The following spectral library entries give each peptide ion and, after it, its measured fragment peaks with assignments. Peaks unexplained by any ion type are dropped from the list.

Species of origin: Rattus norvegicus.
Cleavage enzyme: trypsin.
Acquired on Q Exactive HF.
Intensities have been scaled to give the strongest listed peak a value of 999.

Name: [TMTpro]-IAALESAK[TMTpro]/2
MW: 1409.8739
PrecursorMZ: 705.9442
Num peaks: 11
305.215 799 cleaved tag
390.304 451 a1+
418.299 999 b1+
451.320 839 y1+
489.336 453 b2+
560.373 312 b3+
609.390 250 y3+
673.457 221 b4+
738.433 193 y4+
802.500 285 b5+
993.594 386 y7+
Confidence: almost certain, 99%